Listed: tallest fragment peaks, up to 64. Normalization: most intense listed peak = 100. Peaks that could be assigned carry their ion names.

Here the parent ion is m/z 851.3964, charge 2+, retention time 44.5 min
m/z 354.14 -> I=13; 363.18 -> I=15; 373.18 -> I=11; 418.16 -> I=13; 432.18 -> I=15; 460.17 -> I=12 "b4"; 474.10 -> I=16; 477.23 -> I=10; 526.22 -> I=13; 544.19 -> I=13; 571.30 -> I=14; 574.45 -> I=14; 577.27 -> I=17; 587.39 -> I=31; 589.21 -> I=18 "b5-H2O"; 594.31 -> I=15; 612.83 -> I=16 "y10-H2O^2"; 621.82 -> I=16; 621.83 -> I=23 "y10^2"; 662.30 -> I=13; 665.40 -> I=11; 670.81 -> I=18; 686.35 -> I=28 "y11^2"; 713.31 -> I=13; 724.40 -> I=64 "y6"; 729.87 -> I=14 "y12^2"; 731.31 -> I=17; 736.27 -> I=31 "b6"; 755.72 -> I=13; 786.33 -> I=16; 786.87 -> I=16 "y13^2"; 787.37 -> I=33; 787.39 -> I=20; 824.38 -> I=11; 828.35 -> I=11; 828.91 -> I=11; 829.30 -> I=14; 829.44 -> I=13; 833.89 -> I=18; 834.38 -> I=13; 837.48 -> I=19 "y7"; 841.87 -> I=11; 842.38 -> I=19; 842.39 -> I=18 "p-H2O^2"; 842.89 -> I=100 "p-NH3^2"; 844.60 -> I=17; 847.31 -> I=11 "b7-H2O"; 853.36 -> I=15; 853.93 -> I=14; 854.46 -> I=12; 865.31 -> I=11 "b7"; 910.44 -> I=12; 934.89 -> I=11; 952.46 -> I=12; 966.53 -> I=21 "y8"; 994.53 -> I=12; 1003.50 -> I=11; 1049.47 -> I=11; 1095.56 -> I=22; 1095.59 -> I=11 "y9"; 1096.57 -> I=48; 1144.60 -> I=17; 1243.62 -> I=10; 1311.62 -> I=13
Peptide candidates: {"ENSEFEEIHEVIAR": "confident"}
Mods: none
Monoisotopic mass: 1700.8006 Da
Error: -13.1 ppm
Matched intensity: 36%
Backbone bonds with an ion: 8 of 13
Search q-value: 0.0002
Measured neutral mass: 1700.778 Da

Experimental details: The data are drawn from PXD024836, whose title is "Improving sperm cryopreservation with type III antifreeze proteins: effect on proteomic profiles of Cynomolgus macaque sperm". Washed sperm were sonicated in lysis buffer, and protein was quantified by BCA and digested with trypsin. Peptides were separated on a 25 cm C18 column with a nanoElute UHPLC and analysed label-free on a timsTOF Pro in PASEF mode. Sample conditions: organism: Macaca fascicularis; material: sperm. Peptides were generated by digestion with trypsin. The mass spectrometer used for acquisition was timsTOF Pro.